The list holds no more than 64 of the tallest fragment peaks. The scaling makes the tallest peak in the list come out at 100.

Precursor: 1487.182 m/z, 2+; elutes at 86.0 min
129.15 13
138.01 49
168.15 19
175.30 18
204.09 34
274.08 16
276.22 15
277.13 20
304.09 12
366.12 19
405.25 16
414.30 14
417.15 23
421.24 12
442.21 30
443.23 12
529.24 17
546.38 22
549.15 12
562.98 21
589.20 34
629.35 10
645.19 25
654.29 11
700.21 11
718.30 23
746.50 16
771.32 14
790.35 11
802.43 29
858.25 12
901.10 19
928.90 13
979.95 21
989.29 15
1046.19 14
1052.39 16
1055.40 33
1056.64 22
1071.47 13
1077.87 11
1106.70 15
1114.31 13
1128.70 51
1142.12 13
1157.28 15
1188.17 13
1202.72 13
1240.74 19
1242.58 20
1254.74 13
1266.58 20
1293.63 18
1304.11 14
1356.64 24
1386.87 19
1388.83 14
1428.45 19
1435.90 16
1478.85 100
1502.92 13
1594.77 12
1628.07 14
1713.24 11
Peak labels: y1 at 175.30, y2 at 304.09, a4 at 414.30, y3 at 417.15, b4 at 442.21, b4 M+1 at 443.23, y4-NH3 at 529.24, y4 at 546.38, b5 at 589.20, y5 at 645.19, b6-H2O at 700.21, b6 at 718.30, y6 at 746.50, y18++ at 1055.40, y19++ at 1128.70, y21++ at 1266.58, y11 at 1428.45
Best hit: [Gln->pyro-Glu]-QDSQFEFKGPQAAQEQDFYTVELER
Confidence: 99%
Modifications: cyclisation to pyroglutamate on the N-terminus | Calculated monoisotopic mass: 2972.3464 Da | Explained intensity: 30% | Backbone bonds with an ion: 11 of 24 | Protein's organism: Mus musculus | Precursor neutral mass: 2972.349 Da | Order not shown by the fragments: Q1-Q4, K8-Q14, E15-Y19

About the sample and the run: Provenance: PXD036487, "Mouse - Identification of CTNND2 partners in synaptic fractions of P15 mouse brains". Biological source: Mus musculus. The sample: strain: Swiss; material: brain synaptic membrane fraction; time: postnatal day 15. Proteins were cut into peptides with trypsin. Mass spectrometer Orbitrap Fusion, fragmentation HCD. Fragment tolerance: 0.5 m/z.